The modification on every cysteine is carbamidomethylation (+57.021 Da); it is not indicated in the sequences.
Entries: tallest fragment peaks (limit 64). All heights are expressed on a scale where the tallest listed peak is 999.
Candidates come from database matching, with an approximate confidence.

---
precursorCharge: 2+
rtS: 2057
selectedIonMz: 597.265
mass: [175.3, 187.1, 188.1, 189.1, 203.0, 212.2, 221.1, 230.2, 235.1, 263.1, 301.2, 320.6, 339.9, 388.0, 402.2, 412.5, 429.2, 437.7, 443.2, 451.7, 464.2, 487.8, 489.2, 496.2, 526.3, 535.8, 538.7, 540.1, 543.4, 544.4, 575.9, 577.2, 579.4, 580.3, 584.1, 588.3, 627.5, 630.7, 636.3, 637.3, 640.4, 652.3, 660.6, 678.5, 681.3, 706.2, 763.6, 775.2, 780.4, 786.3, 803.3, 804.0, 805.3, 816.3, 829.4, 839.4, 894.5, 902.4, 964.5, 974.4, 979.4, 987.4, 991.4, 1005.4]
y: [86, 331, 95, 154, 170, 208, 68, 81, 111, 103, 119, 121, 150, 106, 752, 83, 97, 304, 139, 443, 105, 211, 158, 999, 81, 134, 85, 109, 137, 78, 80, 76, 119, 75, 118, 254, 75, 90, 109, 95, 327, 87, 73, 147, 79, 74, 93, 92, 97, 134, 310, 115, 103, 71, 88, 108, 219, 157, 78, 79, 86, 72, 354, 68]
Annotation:
189.1: y2 +VA
489.2: y4 +HY
652.3: y5 +Y
780.4: y6 +Q
894.5: y7 +N
991.4: y8 +P
496.2: y8 2+
203.0: b2 +DS
1005.4: b8
974.4: y8-NH3
987.4: b8-H2O
588.3: p-H2O 2+
Top hit: DSPNQYHYVA
Probability correct: 0.99
Lower-ranked matches: none
PTMs: none
Chemical formula: C53H72N14O18
Monoisotopic mass: 1192.5149 Da

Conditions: Species sampled: Mus musculus. The peptides result from digestion with trypsin. For these measurements the instrument was Orbitrap Eclipse and fragmentation was done by HCD. Fragment m/z values are accurate only to about 0.5.